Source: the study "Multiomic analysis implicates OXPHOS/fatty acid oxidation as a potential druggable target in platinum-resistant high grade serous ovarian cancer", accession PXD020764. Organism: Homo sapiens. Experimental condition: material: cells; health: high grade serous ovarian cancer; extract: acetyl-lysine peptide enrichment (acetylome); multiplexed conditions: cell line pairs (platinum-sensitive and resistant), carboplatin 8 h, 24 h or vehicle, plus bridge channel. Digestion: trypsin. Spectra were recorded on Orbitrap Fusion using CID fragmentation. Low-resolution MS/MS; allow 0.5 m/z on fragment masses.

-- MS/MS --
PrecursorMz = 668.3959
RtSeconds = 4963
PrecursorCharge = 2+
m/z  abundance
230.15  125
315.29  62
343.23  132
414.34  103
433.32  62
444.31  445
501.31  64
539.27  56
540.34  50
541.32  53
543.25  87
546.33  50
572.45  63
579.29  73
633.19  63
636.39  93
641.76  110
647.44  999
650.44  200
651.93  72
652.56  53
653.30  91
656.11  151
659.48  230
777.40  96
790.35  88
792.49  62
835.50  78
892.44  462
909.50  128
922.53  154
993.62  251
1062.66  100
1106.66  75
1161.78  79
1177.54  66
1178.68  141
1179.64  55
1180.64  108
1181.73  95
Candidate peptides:
1) [+229.1629]-LASYLDK[+42.0106]VR 99%
PTMs: a TMT 6/10/11-plex tag on the N-terminus and acetylation on K7; Formula: C58[13C]4H103N14[15N]O17; Precursor error: +0.9 ppm; Intensity explained: 43%; Bond coverage: 7 of 8; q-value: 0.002; Precursor neutral mass: 1334.777 Da
What each peak is:
m/z 444.31: y3
m/z 835.50: y6
m/z 922.53: y7
m/z 993.62: y8
m/z 343.23: b1
m/z 414.34: b2
m/z 501.31: b3
m/z 777.40: b5
m/z 892.44: b6
m/z 1062.66: b7
m/z 1161.78: b8
m/z 541.32: y4-18
m/z 315.29: a1
m/z 636.39: a4
m/z 659.48: p-18(2+)